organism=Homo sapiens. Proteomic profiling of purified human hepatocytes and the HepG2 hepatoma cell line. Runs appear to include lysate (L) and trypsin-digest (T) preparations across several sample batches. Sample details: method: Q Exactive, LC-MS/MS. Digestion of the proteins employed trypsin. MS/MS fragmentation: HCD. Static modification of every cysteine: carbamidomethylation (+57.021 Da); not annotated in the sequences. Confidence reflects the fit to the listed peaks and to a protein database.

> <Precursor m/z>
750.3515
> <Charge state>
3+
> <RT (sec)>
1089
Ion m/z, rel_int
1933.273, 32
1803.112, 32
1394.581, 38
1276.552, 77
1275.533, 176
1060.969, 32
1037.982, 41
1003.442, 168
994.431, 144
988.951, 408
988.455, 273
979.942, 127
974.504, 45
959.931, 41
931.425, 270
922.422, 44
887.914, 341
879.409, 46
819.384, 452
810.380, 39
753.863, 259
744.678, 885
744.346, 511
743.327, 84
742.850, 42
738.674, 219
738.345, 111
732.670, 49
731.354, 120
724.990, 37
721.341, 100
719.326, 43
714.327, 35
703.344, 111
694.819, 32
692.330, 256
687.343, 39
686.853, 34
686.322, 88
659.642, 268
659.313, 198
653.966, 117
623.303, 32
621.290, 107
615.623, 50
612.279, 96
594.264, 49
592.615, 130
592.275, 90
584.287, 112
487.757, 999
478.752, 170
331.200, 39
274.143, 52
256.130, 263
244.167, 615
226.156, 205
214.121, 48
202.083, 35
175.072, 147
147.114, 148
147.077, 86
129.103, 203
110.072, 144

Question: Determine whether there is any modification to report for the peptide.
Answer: No reportable modification.

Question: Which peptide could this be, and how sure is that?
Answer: SSVNSHMTQSTDSRQQSGSPK
Chance of being right: 99%

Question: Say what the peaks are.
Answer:
H immonium	110.072
y1-H2O	129.103
a2	147.077
y1	147.114
b2	175.072
int. NS	202.083
int. VN	214.121
y2-H2O	226.156
y2	244.167
b3-H2O	256.130
b3	274.143
y3	331.200
y9-H2O++	478.752
y9++	487.757
b6-H2O	594.264
b6	612.279
y19+++	692.330
y13-NH3++	694.819
y13++	703.344
y20+++	721.341
b7	743.327
p-H2O+++	744.346
p-NH3+++	744.678
y14++	753.863
y15-H2O++	810.380
y15++	819.384
y16-NH3++	879.409
y16++	887.914
y17-H2O++	922.422
b17++	931.425
b18++	959.931
y9	974.504
y18-NH3++	979.942
y18++	988.455
y18++ isotope	988.951
b19-H2O++	994.431
b19++	1003.442
y19++	1037.982
b12	1275.533